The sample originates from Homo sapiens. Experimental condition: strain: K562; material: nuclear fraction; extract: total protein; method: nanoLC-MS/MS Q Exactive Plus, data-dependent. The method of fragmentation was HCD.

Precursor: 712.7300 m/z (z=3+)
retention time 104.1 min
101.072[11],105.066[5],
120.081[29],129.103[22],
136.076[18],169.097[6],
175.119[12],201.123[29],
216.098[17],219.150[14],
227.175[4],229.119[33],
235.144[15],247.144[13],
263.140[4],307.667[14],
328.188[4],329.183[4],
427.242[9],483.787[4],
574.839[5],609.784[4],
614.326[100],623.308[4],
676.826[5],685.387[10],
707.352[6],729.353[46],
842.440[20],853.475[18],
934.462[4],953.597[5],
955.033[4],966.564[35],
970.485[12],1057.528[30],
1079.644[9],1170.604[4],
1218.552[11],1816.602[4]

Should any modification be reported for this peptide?
Modifications to report: none.

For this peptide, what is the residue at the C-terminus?
Arginine, R.

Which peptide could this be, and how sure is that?
VEVTKQPAIISQLDPVNER
Estimated confidence: confident

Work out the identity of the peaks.
175.119 (y1) | 614.326 (y5) | 307.667 (y5++) | 729.353 (y6) | 842.440 (y7) | 1057.528 (y9) | 1170.604 (y10) | 229.119 (b2) | 328.188 (b3) | 685.387 (b6) | 853.475 (b8) | 427.242 (b8++) | 966.564 (b9) | 483.787 (b9++) | 1079.644 (b10) | 574.839 (b11-H2O++) | 201.123 (a2) | 169.097 (int(PA)) | 216.098 (int(SQ)) | 227.175 (int(II)) | 329.183 (int(ISQ)) | 101.072 (immonium Q)

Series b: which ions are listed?
b2, b3, b6, b8, b9 and b10.